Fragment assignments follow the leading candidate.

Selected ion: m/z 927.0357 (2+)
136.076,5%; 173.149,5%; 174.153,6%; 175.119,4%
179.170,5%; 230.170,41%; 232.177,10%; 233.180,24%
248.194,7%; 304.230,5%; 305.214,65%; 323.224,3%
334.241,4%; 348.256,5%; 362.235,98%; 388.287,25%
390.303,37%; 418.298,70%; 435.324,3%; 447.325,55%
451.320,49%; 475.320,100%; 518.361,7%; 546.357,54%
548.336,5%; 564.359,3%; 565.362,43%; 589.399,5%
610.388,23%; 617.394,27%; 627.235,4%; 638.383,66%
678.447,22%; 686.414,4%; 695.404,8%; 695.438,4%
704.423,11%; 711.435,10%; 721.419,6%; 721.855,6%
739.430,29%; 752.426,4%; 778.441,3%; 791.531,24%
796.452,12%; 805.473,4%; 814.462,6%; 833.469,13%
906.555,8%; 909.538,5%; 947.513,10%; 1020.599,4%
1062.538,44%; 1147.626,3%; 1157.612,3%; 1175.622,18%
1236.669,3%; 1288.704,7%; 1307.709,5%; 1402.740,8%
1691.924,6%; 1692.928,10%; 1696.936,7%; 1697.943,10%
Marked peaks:
- y1 +K(+304.21), 451.320
- y2 +N, 565.362
- y3 +L, 678.447
- y4 +L, 791.531
- y5 +D, 906.555
- y6 +N, 1020.599
- y8 +SE, 1236.669
- y9 +A, 1307.709
- b1 +(+304.21)-L, 418.298
- b2 +Q, 546.357
- b3 +A, 617.394
- b4 +S, 704.423
- b5 +E, 833.469
- b6 +N, 947.513
- b7 +D, 1062.538
- b8 +L, 1175.622
- b9 +L, 1288.704
- b10 +N, 1402.740
- y2-NH3, 548.336
- b4-H2O, 686.414
- b8-H2O, 1157.612
- a1, 390.303
- a2, 518.361
- a3, 589.399
- a5, 805.473
- a8, 1147.626
- tag ion, 305.214
Top hit: (+304.21)-LQASENDLLNK(+304.21)
P(correct): 0.99
Other contenders: none
Mods: a TMTpro tag on the N-terminus and a TMTpro tag on K11; Chemical formula: C68[13C]14H139N17[15N]4O26; Monoisotopic mass: 1852.0551 Da; Error: +0.9 ppm; Intensity explained: 47%; Backbone bonds with an ion: 10 of 10; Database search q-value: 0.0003; Source protein: TBC1 domain family member 1 (Tbc1d1, A0A8I5ZMX5); Protein positions: 833-843; Order taken from the database: none

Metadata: The specimen is from Rattus norvegicus. Sample details: material: whole brain. The peptides come from proteins digested with trypsin. Instrument: Orbitrap Fusion, HCD.